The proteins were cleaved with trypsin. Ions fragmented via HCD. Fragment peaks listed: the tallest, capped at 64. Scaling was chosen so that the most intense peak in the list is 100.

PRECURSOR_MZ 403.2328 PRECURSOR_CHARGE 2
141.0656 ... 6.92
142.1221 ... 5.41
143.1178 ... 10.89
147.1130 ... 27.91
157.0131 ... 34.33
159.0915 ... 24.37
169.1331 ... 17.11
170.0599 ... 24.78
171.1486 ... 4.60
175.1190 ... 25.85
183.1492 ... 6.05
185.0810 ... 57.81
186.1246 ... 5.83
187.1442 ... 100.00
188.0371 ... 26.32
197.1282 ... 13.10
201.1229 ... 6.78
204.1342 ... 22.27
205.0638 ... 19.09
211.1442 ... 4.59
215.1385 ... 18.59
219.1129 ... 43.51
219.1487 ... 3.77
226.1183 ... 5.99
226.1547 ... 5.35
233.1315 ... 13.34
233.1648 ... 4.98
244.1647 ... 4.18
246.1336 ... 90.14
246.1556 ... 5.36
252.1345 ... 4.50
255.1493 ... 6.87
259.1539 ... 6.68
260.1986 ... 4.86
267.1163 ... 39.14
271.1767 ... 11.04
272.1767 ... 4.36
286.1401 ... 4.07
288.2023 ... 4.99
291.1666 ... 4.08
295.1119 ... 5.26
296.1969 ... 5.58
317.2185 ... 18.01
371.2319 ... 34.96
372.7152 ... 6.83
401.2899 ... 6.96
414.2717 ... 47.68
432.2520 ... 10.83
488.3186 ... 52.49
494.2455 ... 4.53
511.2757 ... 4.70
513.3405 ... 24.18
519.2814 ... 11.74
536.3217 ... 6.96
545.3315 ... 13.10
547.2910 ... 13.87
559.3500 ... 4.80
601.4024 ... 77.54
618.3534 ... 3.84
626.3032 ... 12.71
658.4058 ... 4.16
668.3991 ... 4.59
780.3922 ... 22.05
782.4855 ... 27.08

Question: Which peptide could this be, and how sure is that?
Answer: GM[+15.9949]LSLIR (99%)

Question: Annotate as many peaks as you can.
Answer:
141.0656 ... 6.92 [b2-CH4SO]
142.1221 ... 5.41 [n/a]
143.1178 ... 10.89 [n/a]
147.1130 ... 27.91 [n/a]
157.0131 ... 34.33 [n/a]
159.0915 ... 24.37 [n/a]
169.1331 ... 17.11 [n/a]
170.0599 ... 24.78 [n/a]
171.1486 ... 4.60 [n/a]
175.1190 ... 25.85 [y1]
183.1492 ... 6.05 [n/a]
185.0810 ... 57.81 [n/a]
186.1246 ... 5.83 [n/a]
187.1442 ... 100.00 [n/a]
188.0371 ... 26.32 [n/a]
197.1282 ... 13.10 [n/a]
201.1229 ... 6.78 [n/a]
204.1342 ... 22.27 [n/a]
205.0638 ... 19.09 [b2]
211.1442 ... 4.59 [n/a]
215.1385 ... 18.59 [n/a]
219.1129 ... 43.51 [n/a]
219.1487 ... 3.77 [n/a]
226.1183 ... 5.99 [n/a]
226.1547 ... 5.35 [n/a]
233.1315 ... 13.34 [n/a]
233.1648 ... 4.98 [n/a]
244.1647 ... 4.18 [n/a]
246.1336 ... 90.14 [n/a]
246.1556 ... 5.36 [n/a]
252.1345 ... 4.50 [n/a]
255.1493 ... 6.87 [n/a]
259.1539 ... 6.68 [n/a]
260.1986 ... 4.86 [n/a]
267.1163 ... 39.14 [n/a]
271.1767 ... 11.04 [y2-NH3]
272.1767 ... 4.36 [n/a]
286.1401 ... 4.07 [n/a]
288.2023 ... 4.99 [y2]
291.1666 ... 4.08 [n/a]
295.1119 ... 5.26 [n/a]
296.1969 ... 5.58 [n/a]
317.2185 ... 18.01 [n/a]
371.2319 ... 34.96 [prec-CH4SO++]
372.7152 ... 6.83 [n/a]
401.2899 ... 6.96 [y3]
414.2717 ... 47.68 [n/a]
432.2520 ... 10.83 [n/a]
488.3186 ... 52.49 [y4]
494.2455 ... 4.53 [n/a]
511.2757 ... 4.70 [n/a]
513.3405 ... 24.18 [n/a]
519.2814 ... 11.74 [n/a]
536.3217 ... 6.96 [n/a]
545.3315 ... 13.10 [n/a]
547.2910 ... 13.87 [n/a]
559.3500 ... 4.80 [n/a]
601.4024 ... 77.54 [y5]
618.3534 ... 3.84 [n/a]
626.3032 ... 12.71 [n/a]
658.4058 ... 4.16 [n/a]
668.3991 ... 4.59 [n/a]
780.3922 ... 22.05 [n/a]
782.4855 ... 27.08 [n/a]

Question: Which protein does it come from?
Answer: Uncharacterized protein (AZI86_06195, A0A150WQ57, Bdellovibrio bacteriovorus), residues 242 to 248 (shared; other genes: 3).

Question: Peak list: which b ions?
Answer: b2.

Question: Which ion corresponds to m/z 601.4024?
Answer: For m/z 601.4024, the assignment is y5: the last 5 residues (LSLIR), charge 1+.

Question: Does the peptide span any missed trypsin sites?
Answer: The peptide contains none.